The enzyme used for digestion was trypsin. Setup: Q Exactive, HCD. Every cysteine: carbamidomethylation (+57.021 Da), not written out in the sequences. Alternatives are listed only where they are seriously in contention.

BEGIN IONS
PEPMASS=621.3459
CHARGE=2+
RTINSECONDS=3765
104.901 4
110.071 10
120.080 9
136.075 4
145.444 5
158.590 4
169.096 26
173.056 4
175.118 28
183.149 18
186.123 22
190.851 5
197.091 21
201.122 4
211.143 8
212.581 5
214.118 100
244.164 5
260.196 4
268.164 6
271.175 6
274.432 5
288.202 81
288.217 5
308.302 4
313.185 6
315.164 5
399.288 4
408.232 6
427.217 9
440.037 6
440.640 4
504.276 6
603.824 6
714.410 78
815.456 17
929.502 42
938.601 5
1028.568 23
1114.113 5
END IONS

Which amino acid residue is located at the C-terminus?
Arginine (R).

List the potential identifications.
VNVNTPITDLR
Probability correct: 0.99
Close rivals: none close

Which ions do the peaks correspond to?
y1 (175.12) | int. PI-CO (183.15) | a2 (186.12) | b2-NH3 (197.09) | int. PI (211.14) | b2 (214.12) | y2-NH3 (271.18) | y2 (288.20) | b3 (313.19) | int. VNT (315.16) | y7²⁺ (408.23) | int. PITD (427.22) | y4 (504.28) | y6 (714.41) | y7 (815.46) | y8 (929.50) | y9 (1028.57)

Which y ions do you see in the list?
y1, y2, y4, y6, y7, y8 and y9.